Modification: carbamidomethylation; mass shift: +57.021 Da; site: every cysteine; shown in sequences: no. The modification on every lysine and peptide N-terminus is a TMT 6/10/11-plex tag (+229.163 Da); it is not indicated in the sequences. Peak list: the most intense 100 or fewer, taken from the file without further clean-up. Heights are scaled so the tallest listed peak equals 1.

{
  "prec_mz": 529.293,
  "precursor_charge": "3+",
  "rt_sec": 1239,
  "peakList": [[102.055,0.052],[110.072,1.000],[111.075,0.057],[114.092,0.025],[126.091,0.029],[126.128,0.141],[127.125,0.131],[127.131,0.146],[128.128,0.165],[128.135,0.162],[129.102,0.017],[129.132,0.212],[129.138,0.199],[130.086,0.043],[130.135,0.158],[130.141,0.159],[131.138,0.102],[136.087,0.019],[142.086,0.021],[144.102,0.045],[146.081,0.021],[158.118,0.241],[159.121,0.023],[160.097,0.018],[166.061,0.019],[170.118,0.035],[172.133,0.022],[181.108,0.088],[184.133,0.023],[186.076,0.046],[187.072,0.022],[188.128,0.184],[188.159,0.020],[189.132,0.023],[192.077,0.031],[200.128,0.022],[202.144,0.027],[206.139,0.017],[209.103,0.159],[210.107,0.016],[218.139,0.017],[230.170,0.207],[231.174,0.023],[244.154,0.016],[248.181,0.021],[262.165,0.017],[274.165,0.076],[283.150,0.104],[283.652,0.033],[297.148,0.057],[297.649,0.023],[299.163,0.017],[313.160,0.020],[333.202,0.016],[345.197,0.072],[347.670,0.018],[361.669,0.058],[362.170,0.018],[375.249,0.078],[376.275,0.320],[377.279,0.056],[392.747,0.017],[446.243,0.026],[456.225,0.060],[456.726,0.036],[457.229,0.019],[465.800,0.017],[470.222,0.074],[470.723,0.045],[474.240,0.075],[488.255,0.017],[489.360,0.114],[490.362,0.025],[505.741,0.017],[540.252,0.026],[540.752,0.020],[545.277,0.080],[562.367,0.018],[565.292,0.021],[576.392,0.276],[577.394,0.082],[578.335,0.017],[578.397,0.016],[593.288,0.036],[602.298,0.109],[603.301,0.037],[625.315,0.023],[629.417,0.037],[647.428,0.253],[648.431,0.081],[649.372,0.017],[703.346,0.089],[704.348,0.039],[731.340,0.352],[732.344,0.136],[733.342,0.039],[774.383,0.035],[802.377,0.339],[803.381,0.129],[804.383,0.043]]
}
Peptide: N[+0.9840]EAGEAHASIK (confident, 99%)
Theoretical neutral mass: 1584.8513 Da | Backbone bonds with an ion: 10 of 10 | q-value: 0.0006 | Observed mass: 1584.857 Da
Fragment annotation: 110.07: immonium H | 731.34: b5 | 802.38: b6 | 376.28: y1 | 576.39: y3 | 647.43: y4 | 129.13: reporter ion | 230.17: tag ion | 129.14: reporter ion | 128.13: reporter ion | 128.14: reporter ion | 130.14: reporter ion | 209.10: int(AH) | 130.14: reporter ion | 127.13: reporter ion | 126.13: reporter ion | 732.34: b5 M+1 | 127.13: reporter ion | 803.38: b6 M+1 | 489.36: y2 | 602.30: b4 | 131.14: reporter ion | 703.35: a5 | 181.11: int(AH-CO) | 577.39: y3 M+1 | 648.43: y4 M+1 | 545.28: b3 | 474.24: b2 | 470.22: b7++ | 345.20: b1 | 456.23: b2-H2O | 111.08: immonium H M+1 | 377.28: y1 M+1 | 102.06: immonium E | 470.72: b7++ M+1 | 804.38: b6 M+2 | 704.35: a5 M+1 | 733.34: b5 M+2 | 603.30: b4 M+1 | 629.42: y4-H2O | 774.38: a6 | 446.24: a2 | 540.25: b9-H2O++ | 490.36: y2 M+1 | 231.17: tag ion M+1 | 187.07: int(GE) | 540.75: b9-H2O++ M+1 | 457.23: b2-H2O M+1 | 392.75: y5++ | 505.74: b8++ | 578.40: y3 M+2 | 210.11: int(AH) M+1

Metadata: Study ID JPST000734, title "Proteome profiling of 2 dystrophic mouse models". The material is from Mus musculus. Conditions of this sample: strain: C57BL/6 background; material: tibialis anterior muscle; health: mixed: healthy and Duchenne muscular dystrophy models; multiplexed genotypes: wild type, mdx, mdx52 (3 mice each); fraction: IEF fraction 56. The proteins were cleaved with trypsin. Fragmentation: HCD; instrument: Q Exactive.